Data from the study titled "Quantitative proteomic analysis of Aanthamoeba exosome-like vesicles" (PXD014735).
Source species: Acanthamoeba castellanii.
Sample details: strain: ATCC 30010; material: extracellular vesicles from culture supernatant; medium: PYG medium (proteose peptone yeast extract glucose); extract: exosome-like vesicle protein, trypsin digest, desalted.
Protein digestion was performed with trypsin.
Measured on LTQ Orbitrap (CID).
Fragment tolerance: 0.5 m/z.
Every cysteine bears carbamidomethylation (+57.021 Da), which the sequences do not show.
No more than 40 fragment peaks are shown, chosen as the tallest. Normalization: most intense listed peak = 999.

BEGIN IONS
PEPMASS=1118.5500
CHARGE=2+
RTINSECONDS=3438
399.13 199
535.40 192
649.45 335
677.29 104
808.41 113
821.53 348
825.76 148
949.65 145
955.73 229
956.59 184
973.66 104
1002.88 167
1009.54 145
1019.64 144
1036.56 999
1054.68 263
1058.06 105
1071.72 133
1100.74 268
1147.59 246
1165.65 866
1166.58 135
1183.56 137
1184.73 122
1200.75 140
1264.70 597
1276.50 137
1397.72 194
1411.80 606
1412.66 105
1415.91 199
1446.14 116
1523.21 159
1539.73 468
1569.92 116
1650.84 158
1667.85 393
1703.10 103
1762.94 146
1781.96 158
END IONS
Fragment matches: 535.40: y_4, 649.45: y_5 +N, 821.53: y_7 +GD, 949.65: y_8 +Q, 1036.56: y_9 +S, 1165.65: y_10 +E, 1264.70: y_11 +V, 1411.80: y_12 +F, 1539.73: y_13 +Q, 1667.85: y_14 +Q, 1071.72: b_9, 1200.75: b_10 +E, 1415.91: b_12 +SQ, 1019.64: y_9-NH3, 1147.59: y_10-H2O, 1650.84: y_14-NH3, 1762.94: y_15-H2O, 808.41: b_7-NH3, 955.73: b_8-NH3, 1569.92: b_14-H2O, 1781.96: b_16-NH3, 825.76: b_7 or y_14-H2O++, 1054.68: b_9-NH3 or y_18++, 1166.58: y_10 isotope, 1412.66: y_12 isotope
Match: QVDLLQQFVESQGDNPYQK
Posterior probability: 0.99
Elemental formula: C98H150N26O34
Precursor error: +2.1 ppm
Backbone bonds with an ion: 10 of 18
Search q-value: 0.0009
Observed mass: 2235.085 Da
Order taken from the database: Q1-L5, G13-D14, P16-K19